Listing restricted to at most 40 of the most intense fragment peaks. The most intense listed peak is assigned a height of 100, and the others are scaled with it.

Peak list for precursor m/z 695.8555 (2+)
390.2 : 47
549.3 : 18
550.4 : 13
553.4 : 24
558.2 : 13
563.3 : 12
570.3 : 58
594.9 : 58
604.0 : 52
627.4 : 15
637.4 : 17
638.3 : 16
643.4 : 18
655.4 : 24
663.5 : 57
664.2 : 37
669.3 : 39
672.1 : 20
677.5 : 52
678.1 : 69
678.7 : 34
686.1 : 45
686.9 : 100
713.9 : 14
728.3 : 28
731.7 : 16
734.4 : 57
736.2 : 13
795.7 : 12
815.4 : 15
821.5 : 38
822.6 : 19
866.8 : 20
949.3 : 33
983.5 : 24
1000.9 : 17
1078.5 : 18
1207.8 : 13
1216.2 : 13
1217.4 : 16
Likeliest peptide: LAQEQSASSVNTR
ID confidence: 0.99
Share of listed intensity explained: 45%
Bond coverage: 8 of 12
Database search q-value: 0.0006
Species: Homo sapiens
Stretches of unproven order: L1-A2, S9-V10, N11-R13
Fragment annotation:
390.2 : 47 "y3"
549.3 : 18 "unassigned"
550.4 : 13 "unassigned"
553.4 : 24 "unassigned"
558.2 : 13 "unassigned"
563.3 : 12 "unassigned"
570.3 : 58 "b5"
594.9 : 58 "unassigned"
604.0 : 52 "y11++"
627.4 : 15 "unassigned"
637.4 : 17 "unassigned"
638.3 : 16 "unassigned"
643.4 : 18 "unassigned"
655.4 : 24 "unassigned"
663.5 : 57 "y6"
664.2 : 37 "unassigned"
669.3 : 39 "unassigned"
672.1 : 20 "unassigned"
677.5 : 52 "unassigned"
678.1 : 69 "unassigned"
678.7 : 34 "unassigned"
686.1 : 45 "unassigned"
686.9 : 100 "prec-H2O++"
713.9 : 14 "unassigned"
728.3 : 28 "b7"
731.7 : 16 "unassigned"
734.4 : 57 "y7"
736.2 : 13 "unassigned"
795.7 : 12 "unassigned"
815.4 : 15 "b8"
821.5 : 38 "y8"
822.6 : 19 "y8 M+1"
866.8 : 20 "unassigned"
949.3 : 33 "y9"
983.5 : 24 "b10-H2O"
1000.9 : 17 "unassigned"
1078.5 : 18 "y10"
1207.8 : 13 "unassigned"
1216.2 : 13 "unassigned"
1217.4 : 16 "unassigned"

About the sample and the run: Sample species: Homo sapiens. Conditions of this sample: strain: ABC-1; material: cells; health: lung adenocarcinoma. Proteolysis: trypsin. The fragmentation method was CID, and the measurements were made on LTQ Orbitrap. Expect fragment mass errors of up to 0.5 m/z.